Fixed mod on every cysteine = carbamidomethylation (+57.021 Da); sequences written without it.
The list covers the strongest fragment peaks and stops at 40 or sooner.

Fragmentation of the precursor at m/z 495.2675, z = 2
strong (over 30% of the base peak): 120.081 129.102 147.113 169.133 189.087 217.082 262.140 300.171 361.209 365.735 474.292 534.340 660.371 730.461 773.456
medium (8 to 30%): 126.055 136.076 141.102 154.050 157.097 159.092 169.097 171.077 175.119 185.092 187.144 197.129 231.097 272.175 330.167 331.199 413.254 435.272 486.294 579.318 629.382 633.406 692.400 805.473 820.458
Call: SELWIVDK
How sure: secure
Other candidates: none
Calculated mass: 988.5229 Da | Mass error: -2.5 ppm | Bonds covered: 6 of 7 | From protein: Antiviral innate immune response receptor RIG-I (Rigi, Q6Q899) | Peptide ends: one end was not made by the enzyme
Peak annotations:
129.102	y1-18
147.113	y1
159.092	imm W
189.087	a2
217.082	b2
262.140	y2
272.175	internal LW-28
300.171	internal LW
330.167	b3
361.209	y3
413.254	internal LWI
474.292	y4
660.371	y5
773.456	y6

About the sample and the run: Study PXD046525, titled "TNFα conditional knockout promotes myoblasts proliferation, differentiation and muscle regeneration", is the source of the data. Taxon: Mus musculus. Experimental condition: material: primary myoblasts; genotype: floxed control (Tnf flox); time: 2 days differentiation; extract: cytoplasmic protein fraction. Protease: trypsin. Instrument: Orbitrap Exploris 480; fragmentation: HCD.